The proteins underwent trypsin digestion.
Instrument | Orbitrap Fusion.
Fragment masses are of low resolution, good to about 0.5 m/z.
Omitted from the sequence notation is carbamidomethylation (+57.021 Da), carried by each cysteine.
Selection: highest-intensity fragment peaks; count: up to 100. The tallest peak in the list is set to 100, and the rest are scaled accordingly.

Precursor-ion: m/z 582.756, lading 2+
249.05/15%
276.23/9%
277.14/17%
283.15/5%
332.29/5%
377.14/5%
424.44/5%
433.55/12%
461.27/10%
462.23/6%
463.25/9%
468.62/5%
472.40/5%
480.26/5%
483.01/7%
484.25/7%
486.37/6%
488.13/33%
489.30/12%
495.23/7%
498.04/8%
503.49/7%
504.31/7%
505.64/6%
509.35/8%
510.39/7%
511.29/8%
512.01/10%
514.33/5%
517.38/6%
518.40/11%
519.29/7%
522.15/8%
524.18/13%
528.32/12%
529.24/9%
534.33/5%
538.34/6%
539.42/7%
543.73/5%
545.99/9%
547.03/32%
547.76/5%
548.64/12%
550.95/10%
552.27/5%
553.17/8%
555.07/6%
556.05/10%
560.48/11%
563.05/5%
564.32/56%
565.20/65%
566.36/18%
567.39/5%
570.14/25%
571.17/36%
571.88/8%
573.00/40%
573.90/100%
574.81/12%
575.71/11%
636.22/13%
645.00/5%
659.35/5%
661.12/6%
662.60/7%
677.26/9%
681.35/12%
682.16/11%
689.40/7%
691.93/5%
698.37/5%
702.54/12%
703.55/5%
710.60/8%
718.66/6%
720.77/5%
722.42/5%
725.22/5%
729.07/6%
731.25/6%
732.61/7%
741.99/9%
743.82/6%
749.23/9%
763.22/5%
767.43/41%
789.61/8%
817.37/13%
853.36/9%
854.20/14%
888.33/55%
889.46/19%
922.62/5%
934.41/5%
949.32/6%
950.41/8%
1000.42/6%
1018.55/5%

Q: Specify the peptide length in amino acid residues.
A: 10 residues in total.

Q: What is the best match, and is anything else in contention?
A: FEADDVPDEK
Estimated probability: 99%
Runners-up: n/a

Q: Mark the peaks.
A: 276.23 y2, 488.13 y4, 702.54 y6, 817.37 y7, 888.33 y8, 277.14 b2, 463.25 b4, 677.26 b6, 1018.55 b9, 659.35 b6-H2O, 249.05 a2, 573.90 precursor-H2O++, 489.30 y4 isotope, 703.55 y6 isotope

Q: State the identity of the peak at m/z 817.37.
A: m/z 817.37: y7, the last 7 residues (DDVPDEK), charge 1+.

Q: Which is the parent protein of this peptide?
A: Thioredoxin domain-containing protein (KP509_02G025300, A0A8T2VFE3), residues 986 to 995.

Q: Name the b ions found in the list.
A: b2, b4, b6 and b9.

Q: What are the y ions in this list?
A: y2, y4, y6, y7 and y8.